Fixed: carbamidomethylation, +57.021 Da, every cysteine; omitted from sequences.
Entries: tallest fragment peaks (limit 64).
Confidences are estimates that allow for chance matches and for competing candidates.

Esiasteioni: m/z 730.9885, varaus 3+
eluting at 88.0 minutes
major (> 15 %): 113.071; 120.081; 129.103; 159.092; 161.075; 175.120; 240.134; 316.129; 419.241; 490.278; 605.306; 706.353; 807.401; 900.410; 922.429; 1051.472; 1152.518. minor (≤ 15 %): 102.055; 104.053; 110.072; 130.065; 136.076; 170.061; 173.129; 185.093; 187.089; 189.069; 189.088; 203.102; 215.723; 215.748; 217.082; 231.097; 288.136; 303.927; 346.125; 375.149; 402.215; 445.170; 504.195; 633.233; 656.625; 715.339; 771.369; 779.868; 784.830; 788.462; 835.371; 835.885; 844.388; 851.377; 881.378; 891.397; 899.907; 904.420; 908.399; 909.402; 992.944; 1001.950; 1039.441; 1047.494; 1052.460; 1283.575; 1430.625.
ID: GMWEEKFMTEDTTDAPFR
Conf.: confident, 99%
Modifications: none | Molecular formula: C96H139N23O32S2 | Precursor mass error: +1.8 ppm | Share of listed intensity explained: 77% | Taxon: Mus musculus | Observed mass: 2189.944 Da
Peak assignments: [(175.120, "y1+"), (419.241, "y3+"), (490.278, "y4+"), (605.306, "y5+"), (706.353, "y6+"), (807.401, "y7+"), (922.429, "y8+"), (1051.472, "y9+"), (1152.518, "y10+"), (1430.625, "y12+"), (779.868, "y13++"), (844.388, "y14++"), (1001.950, "y16++"), (189.069, "b2+"), (375.149, "b3+"), (504.195, "b4+"), (633.233, "b5+"), (908.399, "b7+"), (1039.441, "b8+"), (402.215, "y3-NH3+"), (904.420, "y8-H2O+"), (899.907, "y15-H2O++"), (992.944, "y16-H2O++"), (784.830, "b13-H2O++"), (161.075, "a2+"), (185.093, "int. TT-H2O"), (189.088, "int. DT-CO"), (203.102, "int. TT"), (217.082, "int. DT"), (231.097, "int. TE"), (288.136, "int. WE-CO"), (316.129, "int. WE"), (346.125, "int. TED"), (445.170, "int. WEE"), (102.055, "imm. E"), (104.053, "imm. M"), (120.081, "imm. F"), (159.092, "imm. W"), (900.410, "y15-H2O++ M+1"), (909.402, "b7+ M+1")]

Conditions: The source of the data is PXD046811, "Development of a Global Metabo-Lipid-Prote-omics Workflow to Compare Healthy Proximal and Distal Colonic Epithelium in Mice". Species of origin: Mus musculus. Recorded for this sample: genotype: wild type; health: healthy. The digestion used trypsin. Run on Q Exactive HF-X, fragmented with HCD.